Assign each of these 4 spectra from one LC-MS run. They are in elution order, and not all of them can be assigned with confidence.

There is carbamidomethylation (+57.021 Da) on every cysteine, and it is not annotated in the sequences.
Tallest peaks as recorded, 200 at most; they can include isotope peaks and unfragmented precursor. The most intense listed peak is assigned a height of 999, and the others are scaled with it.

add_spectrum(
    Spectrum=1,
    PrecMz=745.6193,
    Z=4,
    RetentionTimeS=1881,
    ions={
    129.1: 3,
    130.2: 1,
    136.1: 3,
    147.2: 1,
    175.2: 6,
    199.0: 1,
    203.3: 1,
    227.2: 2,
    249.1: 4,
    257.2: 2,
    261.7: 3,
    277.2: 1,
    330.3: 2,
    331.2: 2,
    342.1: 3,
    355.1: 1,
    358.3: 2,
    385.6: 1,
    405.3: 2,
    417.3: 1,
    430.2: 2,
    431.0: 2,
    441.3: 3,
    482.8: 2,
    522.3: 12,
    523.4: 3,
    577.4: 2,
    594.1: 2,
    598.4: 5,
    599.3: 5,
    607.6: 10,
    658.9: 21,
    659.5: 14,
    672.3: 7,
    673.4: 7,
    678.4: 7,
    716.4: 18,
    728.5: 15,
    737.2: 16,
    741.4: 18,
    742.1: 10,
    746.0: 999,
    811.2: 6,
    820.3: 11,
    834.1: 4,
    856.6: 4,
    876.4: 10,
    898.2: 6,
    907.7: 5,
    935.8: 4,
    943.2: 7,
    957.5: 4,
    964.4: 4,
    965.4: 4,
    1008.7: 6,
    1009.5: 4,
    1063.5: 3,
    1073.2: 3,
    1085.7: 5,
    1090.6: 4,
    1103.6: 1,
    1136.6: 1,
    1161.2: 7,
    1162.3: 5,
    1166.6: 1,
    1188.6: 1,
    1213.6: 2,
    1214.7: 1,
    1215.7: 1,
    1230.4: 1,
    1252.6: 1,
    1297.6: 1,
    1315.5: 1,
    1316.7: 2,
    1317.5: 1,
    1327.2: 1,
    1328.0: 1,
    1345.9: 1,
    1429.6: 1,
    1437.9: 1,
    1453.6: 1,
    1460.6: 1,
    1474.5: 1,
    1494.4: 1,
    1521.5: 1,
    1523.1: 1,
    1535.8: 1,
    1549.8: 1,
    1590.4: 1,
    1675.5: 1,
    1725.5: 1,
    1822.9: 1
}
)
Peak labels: none made
Likeliest peptide: unknown

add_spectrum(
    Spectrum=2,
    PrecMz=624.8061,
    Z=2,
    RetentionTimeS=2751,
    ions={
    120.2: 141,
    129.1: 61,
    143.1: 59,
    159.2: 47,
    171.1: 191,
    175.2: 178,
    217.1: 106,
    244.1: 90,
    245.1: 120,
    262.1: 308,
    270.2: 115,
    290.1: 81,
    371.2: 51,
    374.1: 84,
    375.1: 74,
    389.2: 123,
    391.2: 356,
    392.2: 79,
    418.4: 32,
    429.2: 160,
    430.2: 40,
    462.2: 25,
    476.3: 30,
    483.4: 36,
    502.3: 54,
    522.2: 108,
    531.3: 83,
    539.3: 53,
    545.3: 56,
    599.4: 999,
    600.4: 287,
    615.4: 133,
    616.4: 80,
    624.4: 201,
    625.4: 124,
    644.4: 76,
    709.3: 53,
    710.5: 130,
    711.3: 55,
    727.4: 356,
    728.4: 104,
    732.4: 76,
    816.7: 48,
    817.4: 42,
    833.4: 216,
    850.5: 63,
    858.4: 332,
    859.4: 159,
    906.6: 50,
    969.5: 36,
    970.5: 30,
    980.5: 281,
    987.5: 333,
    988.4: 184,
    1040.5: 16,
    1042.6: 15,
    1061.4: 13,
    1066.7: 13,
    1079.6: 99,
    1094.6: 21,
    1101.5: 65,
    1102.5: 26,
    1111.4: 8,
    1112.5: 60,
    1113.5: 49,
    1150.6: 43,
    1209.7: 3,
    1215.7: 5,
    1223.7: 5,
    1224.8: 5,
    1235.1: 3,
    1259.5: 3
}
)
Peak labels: none made
Likeliest peptide: no peptide assigned

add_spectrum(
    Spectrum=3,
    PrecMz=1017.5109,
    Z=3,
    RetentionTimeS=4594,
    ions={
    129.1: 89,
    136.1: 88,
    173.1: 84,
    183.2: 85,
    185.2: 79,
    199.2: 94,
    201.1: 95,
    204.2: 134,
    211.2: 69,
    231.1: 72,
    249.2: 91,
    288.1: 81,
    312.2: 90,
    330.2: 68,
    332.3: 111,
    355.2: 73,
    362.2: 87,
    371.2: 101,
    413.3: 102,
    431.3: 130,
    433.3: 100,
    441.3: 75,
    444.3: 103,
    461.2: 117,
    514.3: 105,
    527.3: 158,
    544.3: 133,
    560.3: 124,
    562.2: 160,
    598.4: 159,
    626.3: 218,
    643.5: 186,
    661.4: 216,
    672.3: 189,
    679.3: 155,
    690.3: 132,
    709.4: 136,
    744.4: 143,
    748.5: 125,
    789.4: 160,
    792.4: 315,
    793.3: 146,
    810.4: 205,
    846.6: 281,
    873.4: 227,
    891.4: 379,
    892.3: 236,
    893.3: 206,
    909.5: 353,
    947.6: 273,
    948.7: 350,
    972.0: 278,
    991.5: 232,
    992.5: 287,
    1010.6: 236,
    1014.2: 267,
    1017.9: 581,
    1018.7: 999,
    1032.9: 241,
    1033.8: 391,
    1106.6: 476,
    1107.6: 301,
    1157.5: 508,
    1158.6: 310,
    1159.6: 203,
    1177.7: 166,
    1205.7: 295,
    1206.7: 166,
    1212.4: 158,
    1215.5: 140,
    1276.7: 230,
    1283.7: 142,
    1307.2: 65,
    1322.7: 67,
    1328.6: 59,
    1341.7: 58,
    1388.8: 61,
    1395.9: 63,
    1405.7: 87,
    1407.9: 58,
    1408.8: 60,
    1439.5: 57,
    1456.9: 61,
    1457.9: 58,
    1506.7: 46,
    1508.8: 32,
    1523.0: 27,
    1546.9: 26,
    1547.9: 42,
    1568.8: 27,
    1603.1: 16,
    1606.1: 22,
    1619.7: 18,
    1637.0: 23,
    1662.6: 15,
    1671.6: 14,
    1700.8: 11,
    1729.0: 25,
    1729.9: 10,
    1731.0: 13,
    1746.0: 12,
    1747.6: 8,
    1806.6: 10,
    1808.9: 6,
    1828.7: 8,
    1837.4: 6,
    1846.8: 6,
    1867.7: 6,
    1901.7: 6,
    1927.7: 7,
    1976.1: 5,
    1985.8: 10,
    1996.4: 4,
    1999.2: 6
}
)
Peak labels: none made
Likeliest peptide: not identified

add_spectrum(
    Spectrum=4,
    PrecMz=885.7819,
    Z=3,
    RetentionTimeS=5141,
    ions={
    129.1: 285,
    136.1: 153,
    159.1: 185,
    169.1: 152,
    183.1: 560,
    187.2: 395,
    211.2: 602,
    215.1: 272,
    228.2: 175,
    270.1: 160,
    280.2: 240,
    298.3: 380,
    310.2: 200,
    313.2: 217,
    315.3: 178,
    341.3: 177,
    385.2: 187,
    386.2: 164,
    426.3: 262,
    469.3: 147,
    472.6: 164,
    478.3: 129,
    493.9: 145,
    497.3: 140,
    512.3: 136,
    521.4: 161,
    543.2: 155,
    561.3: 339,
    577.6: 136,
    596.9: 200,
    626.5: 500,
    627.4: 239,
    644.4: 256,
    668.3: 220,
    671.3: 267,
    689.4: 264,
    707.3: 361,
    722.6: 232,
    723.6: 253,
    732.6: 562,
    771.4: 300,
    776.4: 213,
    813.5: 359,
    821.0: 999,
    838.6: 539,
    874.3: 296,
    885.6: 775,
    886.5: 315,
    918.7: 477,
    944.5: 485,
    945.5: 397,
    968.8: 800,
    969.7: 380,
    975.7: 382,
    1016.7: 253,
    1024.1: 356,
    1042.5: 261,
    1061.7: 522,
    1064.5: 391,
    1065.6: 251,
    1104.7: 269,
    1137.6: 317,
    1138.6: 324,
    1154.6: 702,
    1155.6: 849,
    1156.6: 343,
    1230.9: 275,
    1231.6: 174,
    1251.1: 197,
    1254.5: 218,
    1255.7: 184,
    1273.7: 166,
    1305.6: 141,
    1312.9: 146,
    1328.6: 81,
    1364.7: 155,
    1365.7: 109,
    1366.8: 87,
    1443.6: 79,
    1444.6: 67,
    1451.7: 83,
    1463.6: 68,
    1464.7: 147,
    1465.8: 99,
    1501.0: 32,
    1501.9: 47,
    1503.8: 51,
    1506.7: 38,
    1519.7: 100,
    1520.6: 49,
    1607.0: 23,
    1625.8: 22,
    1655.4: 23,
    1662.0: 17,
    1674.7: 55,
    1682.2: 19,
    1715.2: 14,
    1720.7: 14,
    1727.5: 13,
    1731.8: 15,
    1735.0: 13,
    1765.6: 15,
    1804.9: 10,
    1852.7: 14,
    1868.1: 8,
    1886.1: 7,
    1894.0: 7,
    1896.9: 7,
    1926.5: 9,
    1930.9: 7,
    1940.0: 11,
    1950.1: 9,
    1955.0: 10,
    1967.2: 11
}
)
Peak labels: none made
Likeliest peptide: none found

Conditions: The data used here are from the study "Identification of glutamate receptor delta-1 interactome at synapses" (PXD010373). Material from Mus musculus was analysed. The study maps proteins that bind the glutamate receptor delta-1 (GluD1) at developing synapses, to explain how it organises inhibitory synapses. GluD1 was immunoprecipitated from synaptic membrane fractions of postnatal day 15 mouse brains in three independent replicates, each compared with a control pull-down using total rabbit IgG. The proteins underwent trypsin digestion. Spectra were recorded on Orbitrap Fusion Lumos using HCD fragmentation. Low-resolution MS/MS; allow 0.5 m/z on fragment masses.